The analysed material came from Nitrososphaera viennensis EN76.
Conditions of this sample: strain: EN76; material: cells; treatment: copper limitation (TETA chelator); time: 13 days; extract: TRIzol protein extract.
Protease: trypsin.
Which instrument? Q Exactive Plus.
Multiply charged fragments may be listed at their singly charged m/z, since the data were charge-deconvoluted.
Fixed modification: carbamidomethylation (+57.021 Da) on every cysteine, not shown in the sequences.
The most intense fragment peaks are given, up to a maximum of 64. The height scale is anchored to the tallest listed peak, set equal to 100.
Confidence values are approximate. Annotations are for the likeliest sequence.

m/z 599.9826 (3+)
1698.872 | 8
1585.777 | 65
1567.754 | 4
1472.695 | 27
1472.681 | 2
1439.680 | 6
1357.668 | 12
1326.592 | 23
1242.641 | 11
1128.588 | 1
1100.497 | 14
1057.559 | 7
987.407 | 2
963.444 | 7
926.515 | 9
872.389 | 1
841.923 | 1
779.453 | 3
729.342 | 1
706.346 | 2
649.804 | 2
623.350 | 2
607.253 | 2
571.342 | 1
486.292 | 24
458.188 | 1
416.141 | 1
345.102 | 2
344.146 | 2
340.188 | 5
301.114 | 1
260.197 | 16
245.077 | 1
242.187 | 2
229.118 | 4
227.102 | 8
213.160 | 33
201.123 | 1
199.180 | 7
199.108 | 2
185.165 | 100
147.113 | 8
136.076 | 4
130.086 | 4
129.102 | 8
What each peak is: y1-H2O at 129.102 | y1-NH3 at 130.086 | y1 at 147.113 | a2 at 185.165 | PE-CO internal at 199.108 | ID-CO internal at 201.123 | b2 at 213.160 | PE internal at 227.102 | ID internal at 229.118 | y2-H2O at 242.187 | y2 at 260.197 | DNA internal at 301.114 | PEL internal at 340.188 | IDD internal at 344.146 | DDN internal at 345.102 | DDNA internal at 416.141 | IDDN internal at 458.188 | y4 at 486.292 | y5 at 623.350 | y6 at 779.453 | y7 at 926.515 | y8 at 1057.559 | y9 at 1128.588 | y10 at 1242.641 | y11 at 1357.668 | y12 at 1472.695 | y13 at 1585.777 | y14 at 1698.872
Sequence: VIIDDNAMFRHPELK (prob. 99%)
Formula: C80H128N22O23S | Calculated monoisotopic mass: 1796.9243 Da | Precursor error: +0.9 ppm | Intensity explained: 82% | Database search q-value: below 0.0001 | From protein: Succinyl-CoA ligase (ADP-forming) beta subunit (sucC, A0A060HDX2) | Residues: 207-221 | Species: Nitrososphaera viennensis | Observed mass: 1796.926 Da